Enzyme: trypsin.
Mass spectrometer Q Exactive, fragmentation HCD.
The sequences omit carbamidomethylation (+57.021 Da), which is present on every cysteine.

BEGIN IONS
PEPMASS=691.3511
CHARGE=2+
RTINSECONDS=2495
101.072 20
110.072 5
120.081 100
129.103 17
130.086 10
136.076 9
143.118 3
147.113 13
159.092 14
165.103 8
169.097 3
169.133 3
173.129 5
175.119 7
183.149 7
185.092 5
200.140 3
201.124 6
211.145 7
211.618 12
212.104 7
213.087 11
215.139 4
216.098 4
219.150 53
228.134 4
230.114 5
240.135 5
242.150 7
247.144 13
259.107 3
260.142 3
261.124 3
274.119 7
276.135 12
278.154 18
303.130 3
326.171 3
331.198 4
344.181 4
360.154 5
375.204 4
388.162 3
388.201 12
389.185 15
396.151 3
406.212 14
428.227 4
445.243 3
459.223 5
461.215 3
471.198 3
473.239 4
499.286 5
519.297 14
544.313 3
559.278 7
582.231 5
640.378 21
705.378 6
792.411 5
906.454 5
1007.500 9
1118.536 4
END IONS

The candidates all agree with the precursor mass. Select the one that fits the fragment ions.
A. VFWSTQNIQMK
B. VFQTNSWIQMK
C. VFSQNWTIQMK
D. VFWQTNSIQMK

Best fit: B

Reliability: 99%
Fragment matches:
101.072,Imm-Q
120.081,Imm-F
129.103,y1-H2O
130.086,y1-NH3
147.113,y1
159.092,Imm-W
212.104,int(QT-H2O)
216.098,int(TN)
219.150,a2
230.114,int(QT)
242.150,int(IQ)
247.144,b2
260.142,y2-H2O
261.124,y2-NH3
274.119,int(SW)
276.135,int(FQ)
278.154,y2
303.130,int(TNS)
375.204,b3
388.162,int(NSW)
388.201,y3-H2O
389.185,y3-NH3
406.212,y3
428.227,int(WIQ)
459.223,b4-NH3
519.297,y4
559.278,y9-H2O^2
705.378,y5
792.411,y6
906.454,y7
1007.500,y8
1118.536,y9-NH3